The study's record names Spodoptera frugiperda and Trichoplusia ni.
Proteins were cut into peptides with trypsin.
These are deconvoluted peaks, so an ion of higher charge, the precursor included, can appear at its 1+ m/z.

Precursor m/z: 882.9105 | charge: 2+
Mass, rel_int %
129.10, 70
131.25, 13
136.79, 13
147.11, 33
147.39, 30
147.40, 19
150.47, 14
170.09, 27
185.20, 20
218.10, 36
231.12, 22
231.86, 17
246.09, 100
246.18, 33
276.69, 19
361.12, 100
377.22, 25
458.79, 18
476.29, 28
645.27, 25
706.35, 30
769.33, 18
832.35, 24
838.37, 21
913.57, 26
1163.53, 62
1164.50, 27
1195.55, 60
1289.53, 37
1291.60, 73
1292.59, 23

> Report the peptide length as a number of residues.
15 residues.

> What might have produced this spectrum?
NMDLKDDNIDDVMVK (confidence 0.99)

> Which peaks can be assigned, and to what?
b2 = 246.09, b3 = 361.12, y1-H2O = 129.10, y10 = 1163.53, b11 = 1289.53, a2 = 218.10, y2 = 246.18, y1 = 147.11, y6 = 706.35, y4 = 476.29, y3 = 377.22, b11(2+) = 645.27, b7 = 832.35, int. VM = 231.12

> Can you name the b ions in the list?
b2, b3, b7 and b11.

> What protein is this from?
RNA-binding protein NOB1 (LOC113493801, A0A7E5VH95, Trichoplusia ni), residues 191 to 205.

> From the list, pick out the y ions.
y1, y2, y3, y4, y6 and y10.